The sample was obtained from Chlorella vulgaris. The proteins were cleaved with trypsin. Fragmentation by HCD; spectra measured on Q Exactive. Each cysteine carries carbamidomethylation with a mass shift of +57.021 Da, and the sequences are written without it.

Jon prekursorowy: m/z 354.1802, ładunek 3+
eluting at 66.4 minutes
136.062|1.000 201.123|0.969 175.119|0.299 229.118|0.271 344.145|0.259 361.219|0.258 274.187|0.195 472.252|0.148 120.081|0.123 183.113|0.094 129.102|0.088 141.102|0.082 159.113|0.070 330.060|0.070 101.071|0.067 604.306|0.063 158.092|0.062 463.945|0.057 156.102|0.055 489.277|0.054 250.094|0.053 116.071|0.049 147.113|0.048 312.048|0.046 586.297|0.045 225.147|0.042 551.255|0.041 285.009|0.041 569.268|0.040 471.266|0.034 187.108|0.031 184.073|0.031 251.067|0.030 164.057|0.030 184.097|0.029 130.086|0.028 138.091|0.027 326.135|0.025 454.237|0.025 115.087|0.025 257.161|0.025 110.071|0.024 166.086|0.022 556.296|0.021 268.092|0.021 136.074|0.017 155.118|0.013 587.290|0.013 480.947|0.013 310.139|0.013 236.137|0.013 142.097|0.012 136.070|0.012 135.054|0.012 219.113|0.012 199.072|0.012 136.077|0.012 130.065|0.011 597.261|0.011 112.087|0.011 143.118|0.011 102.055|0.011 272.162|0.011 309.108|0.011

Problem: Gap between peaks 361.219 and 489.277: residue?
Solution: Observed 128.058, residue mass 128.059, matched to glutamine (Q).

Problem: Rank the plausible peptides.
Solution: DLDLDQSVR [near certain]

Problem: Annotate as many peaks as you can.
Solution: 101.071 (imm. Q), 112.087 (imm. R-NH3), 158.092 (y1-NH3), 159.113 (internal SV-CO), 175.119 (y1), 187.108 (internal SV), 201.123 (a2), 229.118 (b2), 236.137 (y4-H2O 2+), 257.161 (y2-NH3), 274.187 (y2), 326.135 (b3-H2O), 344.145 (b3), 361.219 (y3), 471.266 (y4-H2O), 472.252 (y4-NH3), 489.277 (y4), 586.297 (y5-H2O), 604.306 (y5)

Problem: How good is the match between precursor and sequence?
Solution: The error is -0.8 ppm, given a calculated m/z of 354.1805.

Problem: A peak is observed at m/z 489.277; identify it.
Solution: m/z 489.277 corresponds to y4, i.e. the last 4 residues (QSVR), charge 1+.